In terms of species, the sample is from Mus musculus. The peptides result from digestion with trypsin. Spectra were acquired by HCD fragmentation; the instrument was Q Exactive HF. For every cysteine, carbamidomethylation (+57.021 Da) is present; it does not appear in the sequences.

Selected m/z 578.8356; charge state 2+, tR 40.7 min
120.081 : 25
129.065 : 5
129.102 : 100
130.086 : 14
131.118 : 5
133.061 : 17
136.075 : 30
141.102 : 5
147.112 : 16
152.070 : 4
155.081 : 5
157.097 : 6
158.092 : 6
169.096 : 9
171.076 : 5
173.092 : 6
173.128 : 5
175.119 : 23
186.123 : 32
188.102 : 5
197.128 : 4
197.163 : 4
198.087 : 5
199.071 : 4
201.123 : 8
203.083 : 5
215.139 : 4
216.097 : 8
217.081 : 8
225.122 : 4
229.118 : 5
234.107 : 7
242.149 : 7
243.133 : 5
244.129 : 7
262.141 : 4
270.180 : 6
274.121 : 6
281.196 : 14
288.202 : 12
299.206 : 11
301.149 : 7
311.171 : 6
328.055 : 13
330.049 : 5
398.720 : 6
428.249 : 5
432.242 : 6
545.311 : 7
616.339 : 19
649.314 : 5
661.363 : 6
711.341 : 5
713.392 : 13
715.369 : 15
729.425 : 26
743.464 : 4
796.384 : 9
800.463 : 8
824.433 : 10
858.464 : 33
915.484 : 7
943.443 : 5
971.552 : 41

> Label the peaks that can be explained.
y1: 175.119
y2: 288.202
y5: 616.339
y6: 729.425
y7: 858.464
y8: 971.552
b2: 186.123
b3: 299.206
b4: 428.249
y1-NH3: 158.092
b2-NH3: 169.096
b3-H2O: 281.196

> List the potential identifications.
GKLELAQELR
Confidence: 99%

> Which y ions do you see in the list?
y1, y2, y5, y6, y7 and y8.